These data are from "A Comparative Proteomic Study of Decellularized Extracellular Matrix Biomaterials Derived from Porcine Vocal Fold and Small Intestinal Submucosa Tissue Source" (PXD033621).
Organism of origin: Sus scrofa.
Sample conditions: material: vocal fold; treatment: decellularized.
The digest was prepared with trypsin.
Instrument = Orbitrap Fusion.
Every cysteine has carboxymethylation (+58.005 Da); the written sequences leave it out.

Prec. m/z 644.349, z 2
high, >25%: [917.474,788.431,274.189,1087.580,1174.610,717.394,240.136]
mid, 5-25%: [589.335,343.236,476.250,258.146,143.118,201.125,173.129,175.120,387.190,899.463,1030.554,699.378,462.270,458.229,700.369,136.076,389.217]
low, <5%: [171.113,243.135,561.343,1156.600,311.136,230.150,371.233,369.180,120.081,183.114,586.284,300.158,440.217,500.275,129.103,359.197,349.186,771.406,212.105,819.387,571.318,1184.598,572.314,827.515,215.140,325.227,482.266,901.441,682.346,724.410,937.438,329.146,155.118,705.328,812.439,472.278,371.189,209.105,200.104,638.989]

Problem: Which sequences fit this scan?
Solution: ISGIEAQLSDVR (very strong)

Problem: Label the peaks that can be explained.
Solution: 917.474 y8 | 788.431 y7 | 274.189 y2 | 1087.580 y10 | 1174.610 y11 | 717.394 y6 | 240.136 b3-H2O | 589.335 y5 | 343.236 a4 | 476.250 y4 | 258.146 b3 | 143.118 internal-GI-CO | 201.125 b2 | 173.129 a2 | 175.120 y1 | 387.190 internal-SGIE | 899.463 y8-H2O | 1030.554 y9 | 699.378 b7 | 700.369 y6-NH3 | 389.217 y3 | 171.113 internal-GI | 243.135 internal-IE | 1156.600 y11-H2O | 311.136 internal-EAQ-H2O | 230.150 a3 | 371.233 b4 | 183.114 b2-H2O | 300.158 internal-GIE | 500.275 b5 | 359.197 y6++ | 771.406 y7-NH3 | 215.140 internal-IE-CO | 482.266 b5-H2O | 682.346 b7-NH3 | 329.146 internal-EAQ | 472.278 a5 | 200.104 internal-AQ

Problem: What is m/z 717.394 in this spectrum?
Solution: At m/z 717.394 the ion is y6, which denotes the last 6 residues (QLSDVR), charge 1+.

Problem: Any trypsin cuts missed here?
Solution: No site was missed.

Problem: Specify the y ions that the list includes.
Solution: y1, y2, y3, y4, y5, y6, y7, y8, y9, y10 and y11.

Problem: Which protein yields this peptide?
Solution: Keratin, type I cytoskeletal 19 (A0A480NN13), residues 350 to 361; it is shared, with other genes numbering 4.